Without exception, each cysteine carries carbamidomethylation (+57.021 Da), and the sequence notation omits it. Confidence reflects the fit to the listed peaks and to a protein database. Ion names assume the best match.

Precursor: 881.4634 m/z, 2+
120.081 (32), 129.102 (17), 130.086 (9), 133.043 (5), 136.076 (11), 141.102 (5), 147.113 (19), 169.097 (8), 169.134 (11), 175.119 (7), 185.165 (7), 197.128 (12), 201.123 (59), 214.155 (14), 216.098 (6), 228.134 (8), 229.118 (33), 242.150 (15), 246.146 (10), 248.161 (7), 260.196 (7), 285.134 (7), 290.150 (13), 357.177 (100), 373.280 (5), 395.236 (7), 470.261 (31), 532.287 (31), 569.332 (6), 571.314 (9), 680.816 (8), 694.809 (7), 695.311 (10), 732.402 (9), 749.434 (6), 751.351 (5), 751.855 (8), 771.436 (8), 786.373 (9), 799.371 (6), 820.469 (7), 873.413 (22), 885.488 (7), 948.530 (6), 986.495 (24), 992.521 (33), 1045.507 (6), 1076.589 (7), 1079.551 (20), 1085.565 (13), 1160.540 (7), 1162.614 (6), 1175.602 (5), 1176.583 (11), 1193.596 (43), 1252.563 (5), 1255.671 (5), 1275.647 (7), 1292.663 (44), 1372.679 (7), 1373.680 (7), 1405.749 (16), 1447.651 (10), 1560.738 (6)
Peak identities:
ion	m/z
b3	357.18
a2	201.12
y11	1292.66
y10	1193.60
b2	229.12
y8	992.52
imm F	120.08
y4	532.29
b4	470.26
y9	1079.55
y1	147.11
y1-H2O	129.10
y12	1405.75
internal IQ	242.15
internal IQ-CO	214.16
imm Y	136.08
y1-NH3	130.09
y6	732.40
y11-NH3	1275.65
y2	248.16
internal HF	285.13
b5	569.33
First choice: DIQIVNSPYSIHFTK [firm, 99%]
Formula: C81H124N20O24
Monoisotopic mass: 1760.9097 Da
Precursor mass error: +1.4 ppm
Explained intensity: 62%
Bonds covered: 10 of 14
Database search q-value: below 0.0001
Organism: Dicentrarchus labrax
Residues the ladder does not order: D1-I2, P8-Y9, S10-I11, H12-F13
Probably co-isolated: VRESVSLNCDETGLVLSSQNFYK [z=3] - b7 771.44, y6 786.37, y7 873.41, y8 986.50, b9 1045.51, y9 1085.57, b10 1160.54, y11 1255.67, b13 1447.65, b14 1560.74

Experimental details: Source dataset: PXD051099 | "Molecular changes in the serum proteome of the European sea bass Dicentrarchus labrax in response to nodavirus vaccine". organism=Dicentrarchus labrax. Sample conditions: material: blood serum. Digestion: trypsin. The experiment used Orbitrap Exploris 480 as its mass spectrometer.